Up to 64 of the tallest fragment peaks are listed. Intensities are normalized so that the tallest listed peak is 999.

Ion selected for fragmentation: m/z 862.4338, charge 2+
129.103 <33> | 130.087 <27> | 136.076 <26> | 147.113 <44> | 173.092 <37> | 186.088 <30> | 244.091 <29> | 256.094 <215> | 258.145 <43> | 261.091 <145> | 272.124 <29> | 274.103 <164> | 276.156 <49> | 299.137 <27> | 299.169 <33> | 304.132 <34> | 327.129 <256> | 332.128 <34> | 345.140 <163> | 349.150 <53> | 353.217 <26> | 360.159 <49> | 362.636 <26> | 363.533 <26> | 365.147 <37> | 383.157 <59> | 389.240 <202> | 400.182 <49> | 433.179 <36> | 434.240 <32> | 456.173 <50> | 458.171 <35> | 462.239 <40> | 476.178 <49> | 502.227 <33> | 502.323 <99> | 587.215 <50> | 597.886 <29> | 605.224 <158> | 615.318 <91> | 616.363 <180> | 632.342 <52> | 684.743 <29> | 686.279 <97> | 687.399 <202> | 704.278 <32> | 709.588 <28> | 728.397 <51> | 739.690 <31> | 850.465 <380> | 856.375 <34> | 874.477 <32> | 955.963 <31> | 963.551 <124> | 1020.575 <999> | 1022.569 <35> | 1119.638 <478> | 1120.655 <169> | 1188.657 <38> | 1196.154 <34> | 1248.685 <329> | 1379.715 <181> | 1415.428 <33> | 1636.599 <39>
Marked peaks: y1 (147.11) | y2 (276.16) | y3 (389.24) | y4 (502.32) | y5 (616.36) | y6 (687.40) | y7 (850.47) | y8 (963.55) | y9 (1020.58) | y10 (1119.64) | y11 (1248.69) | y12 (1379.72) | b3 (274.10) | b4 (345.14) | b5 (476.18) | b6 (605.22) | y1-H2O (129.10) | y1-NH3 (130.09) | y2-H2O (258.15) | b3-H2O (256.09) | b4-H2O (327.13) | b5-H2O (458.17) | b6-H2O (587.22) | b7-H2O (686.28) | TA internal (173.09) | AN internal (186.09) | ME internal (261.09) | ANI internal (299.17) | TAM internal (304.13) | AME internal (332.13) | YAN internal (349.15) | MEV internal (360.16) | imm. Y (136.08)
Sequences that fit:
1. GDTAMEVGIYANILEK	99%
Chemical formula: C75H122N18O26S
Backbone bonds with an ion: 13 of 15
Protein: Allergin-1 (MILR1, Q7Z6M3)
Residues: 267-282

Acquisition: Source species: Homo sapiens. The digestion used trypsin. Precursor fragmentation: HCD.